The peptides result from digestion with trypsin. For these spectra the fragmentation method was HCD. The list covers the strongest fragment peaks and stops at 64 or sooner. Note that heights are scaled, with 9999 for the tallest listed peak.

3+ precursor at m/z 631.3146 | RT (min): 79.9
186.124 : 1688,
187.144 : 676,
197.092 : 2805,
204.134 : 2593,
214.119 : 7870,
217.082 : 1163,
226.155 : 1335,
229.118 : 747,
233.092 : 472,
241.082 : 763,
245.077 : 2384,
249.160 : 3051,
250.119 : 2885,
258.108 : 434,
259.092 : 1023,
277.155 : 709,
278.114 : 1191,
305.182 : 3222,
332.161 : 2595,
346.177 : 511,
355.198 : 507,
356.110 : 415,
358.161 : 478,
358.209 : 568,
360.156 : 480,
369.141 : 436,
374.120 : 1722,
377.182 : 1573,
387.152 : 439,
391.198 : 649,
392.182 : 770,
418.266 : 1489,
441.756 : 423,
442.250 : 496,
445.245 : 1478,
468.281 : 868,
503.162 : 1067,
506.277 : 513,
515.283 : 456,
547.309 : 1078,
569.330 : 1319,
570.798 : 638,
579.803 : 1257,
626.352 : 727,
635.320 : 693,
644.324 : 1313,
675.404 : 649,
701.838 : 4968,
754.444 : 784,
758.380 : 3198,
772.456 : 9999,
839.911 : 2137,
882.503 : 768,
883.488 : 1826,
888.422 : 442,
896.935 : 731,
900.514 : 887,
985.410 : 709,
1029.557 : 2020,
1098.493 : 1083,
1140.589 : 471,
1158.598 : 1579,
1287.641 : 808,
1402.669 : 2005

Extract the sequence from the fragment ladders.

Neutral precursor mass: 1890.922 Da, from m/z 631.3146 at charge 3+.

Starting from water plus a proton (19.018), the y series reads from the C-terminus:
y2 204.134: +185.116 = a gap (could be G + K, in either order)
y3 305.182: +101.048 = T
y4 418.266: +113.084 = L/I
y5 547.309: +129.043 = E
y6 675.404: +128.095 = K
y7 772.456: +97.052 = P
y8 900.514: +128.058 = Q
y9 1029.557: +129.043 = E
y10 1158.598: +129.041 = E
y11 1287.641: +129.043 = E
y12 1402.669: +115.028 = D
From the end of the y ladder to the whole peptide (MH+): 489.26 = a gap (residues unknown)

b series from the N-terminal end, starting value H+ (1.007):
b2 214.119: +213.112 = a gap (could be G + R, or N + V, in either order)
b3 377.182: +163.063 = Y

From b 377.182, y 1402.669 and the neutral mass: 113.09 = L/I

That gives {213.112}YLDEEEQPKELT{185.116}; these steps do not settle the rest. L is written for L/I.

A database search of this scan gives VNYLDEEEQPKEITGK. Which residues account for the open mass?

213.112: VN, 213.111 by calculation
185.116: GK, 185.116 by calculation
Total: 1890.921 Da calculated, 1890.922 Da from the precursor.

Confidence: 99%
Assignments: y2 at 204.134, y3 at 305.182, y4 at 418.266, y5 at 547.309, y6 at 675.404, y7 at 772.456, y8 at 900.514, y9 at 1029.557, y9(2+) at 515.283, y10 at 1158.598, y10(2+) at 579.803, y11 at 1287.641, y11(2+) at 644.324, y12 at 1402.669, y12(2+) at 701.838, y13(2+) at 758.380, y14(2+) at 839.911, y15(2+) at 896.935, b2 at 214.119, b3 at 377.182, y7-H2O at 754.444, y8-H2O at 882.503, y8-NH3 at 883.488, y8-H2O(2+) at 441.756, y8-NH3(2+) at 442.250, y9-H2O(2+) at 506.277, y10-H2O at 1140.589, y10-H2O(2+) at 570.798, y11-H2O(2+) at 635.320, y15-NH3(2+) at 888.422, b2-NH3 at 197.092, b3-NH3 at 360.156, a2 at 186.124, int DE-CO at 217.082, int PK at 226.155, int LD at 229.118, int EE-H2O at 241.082, int DE at 245.077, int YL-CO at 249.160, int NY-CO at 250.119, int EQ at 258.108, int EE at 259.092, int YL at 277.155, int NY at 278.114, int PKE at 355.198, int DEE-H2O at 356.110, int LDE at 358.161, int EEQ-H2O at 369.141, int DEE at 374.120, int EEQ at 387.152, int NYL at 391.198, int YLD at 392.182, int PKEI at 468.281, int DEEE at 503.162, int PKEIT at 569.330, int PKEITG at 626.352